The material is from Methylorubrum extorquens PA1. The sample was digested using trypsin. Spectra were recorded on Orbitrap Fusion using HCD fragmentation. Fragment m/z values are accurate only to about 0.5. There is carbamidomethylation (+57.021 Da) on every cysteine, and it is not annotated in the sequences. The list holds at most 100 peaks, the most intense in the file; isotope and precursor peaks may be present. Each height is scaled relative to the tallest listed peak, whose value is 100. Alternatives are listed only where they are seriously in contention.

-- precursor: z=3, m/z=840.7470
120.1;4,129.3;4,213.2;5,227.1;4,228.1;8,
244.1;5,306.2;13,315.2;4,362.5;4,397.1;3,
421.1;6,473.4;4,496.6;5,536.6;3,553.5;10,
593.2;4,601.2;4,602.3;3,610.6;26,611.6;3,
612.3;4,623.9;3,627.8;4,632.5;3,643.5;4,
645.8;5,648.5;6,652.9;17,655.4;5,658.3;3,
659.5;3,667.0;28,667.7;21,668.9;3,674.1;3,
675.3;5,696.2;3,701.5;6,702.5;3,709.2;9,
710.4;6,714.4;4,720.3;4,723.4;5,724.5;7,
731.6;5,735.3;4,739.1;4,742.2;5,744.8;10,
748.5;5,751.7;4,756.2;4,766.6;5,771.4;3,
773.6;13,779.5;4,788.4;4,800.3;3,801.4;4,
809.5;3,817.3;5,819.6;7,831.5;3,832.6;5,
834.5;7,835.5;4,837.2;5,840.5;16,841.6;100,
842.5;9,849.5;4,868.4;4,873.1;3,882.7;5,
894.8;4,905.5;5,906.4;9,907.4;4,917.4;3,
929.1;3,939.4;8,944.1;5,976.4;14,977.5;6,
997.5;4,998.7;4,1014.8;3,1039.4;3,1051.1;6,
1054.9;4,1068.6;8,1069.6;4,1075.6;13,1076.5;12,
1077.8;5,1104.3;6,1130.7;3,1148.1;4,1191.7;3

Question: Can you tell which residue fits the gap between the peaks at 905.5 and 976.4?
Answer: The residue mass of alanine (A) is 71.0, which matches the gap of 70.9.

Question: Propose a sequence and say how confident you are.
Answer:
  GAVASSVGHDSHNLIVAGLNEADMR [0.99]

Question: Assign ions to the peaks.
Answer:
mz,ion
667.0,b_14++
610.6,b_13++
976.4,y_9
1075.6,y_10
306.2,y_2
553.5,b_12++
228.1,b_3
421.1,y_3
977.5,y_9 M+1
837.2,b_18++
723.4,b_15++
905.5,y_8
735.3,y_6

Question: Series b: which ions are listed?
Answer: b3, b12, b13, b14, b15 and b18.

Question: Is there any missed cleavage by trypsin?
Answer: Missed sites: 0.